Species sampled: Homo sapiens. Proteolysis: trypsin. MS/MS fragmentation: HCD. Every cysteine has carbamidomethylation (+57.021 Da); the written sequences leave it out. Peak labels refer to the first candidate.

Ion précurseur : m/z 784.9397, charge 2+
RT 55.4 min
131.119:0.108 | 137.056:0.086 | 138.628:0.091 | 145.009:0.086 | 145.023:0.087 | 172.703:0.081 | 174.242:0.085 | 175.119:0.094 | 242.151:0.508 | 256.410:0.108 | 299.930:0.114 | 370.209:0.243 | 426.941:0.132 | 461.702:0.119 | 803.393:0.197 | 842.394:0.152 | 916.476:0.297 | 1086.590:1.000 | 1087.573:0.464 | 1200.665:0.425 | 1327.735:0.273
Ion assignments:
mz,ion
175.12,y1 +R
803.39,y6
916.48,y7 +L
1086.59,y9 +GL
1327.74,y11 +QL
242.15,b2 +LQ
370.21,b3 +Q
Best candidate: LQQLGLLEEEQLR (fairly confident, 90%)
Elemental formula: C68H117N19O23; Monoisotopic mass: 1567.8570 Da; Precursor mass error: +5.0 ppm; Share of listed intensity explained: 55%; Bond coverage: 6 of 12; Residues whose order the peaks leave open: L1-Q2, G5-L6, E8-L12